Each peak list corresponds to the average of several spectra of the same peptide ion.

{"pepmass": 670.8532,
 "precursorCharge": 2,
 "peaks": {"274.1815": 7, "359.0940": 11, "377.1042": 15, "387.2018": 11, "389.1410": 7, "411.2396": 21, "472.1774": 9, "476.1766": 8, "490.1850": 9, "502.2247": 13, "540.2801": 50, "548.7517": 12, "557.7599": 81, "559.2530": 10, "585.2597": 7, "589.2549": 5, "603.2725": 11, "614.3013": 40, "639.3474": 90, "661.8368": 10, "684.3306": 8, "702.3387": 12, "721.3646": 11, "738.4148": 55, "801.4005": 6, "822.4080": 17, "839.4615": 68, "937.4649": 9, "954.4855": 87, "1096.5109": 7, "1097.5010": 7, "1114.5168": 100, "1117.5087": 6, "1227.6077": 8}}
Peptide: LLC[Carbamidomethyl]DTVVEHVR
Certainty: 99%
Modified residues: carbamidomethylation on C3
Calculated mass: 1339.6918 Da
Matched intensity: 92%
Order taken from the database: V10-R11
Identified fragments: 274.1815 = y2; 359.0940 = internal C[Carbamidomethyl]DT-H2O; 377.1042 = internal C[Carbamidomethyl]DT; 387.2018 = b3; 389.1410 = internal LC[Carbamidomethyl]D; 411.2396 = y3; 476.1766 = internal C[Carbamidomethyl]DTV; 490.1850 = internal LC[Carbamidomethyl]DT; 502.2247 = b4; 540.2801 = y4; 548.7517 = y9-H2O^2; 557.7599 = y9^2; 585.2597 = b5-H2O; 603.2725 = b5; 614.3013 = y10^2; 639.3474 = y5; 661.8368 = precursor-H2O^2; 684.3306 = b6-H2O; 702.3387 = b6; 738.4148 = y6; 801.4005 = b7; 839.4615 = y7; 937.4649 = y8-NH3; 954.4855 = y8; 1096.5109 = y9-H2O; 1097.5010 = y9-H2O+i; 1114.5168 = y9

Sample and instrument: Sample species: Zea mays. MS/MS fragmentation: CID.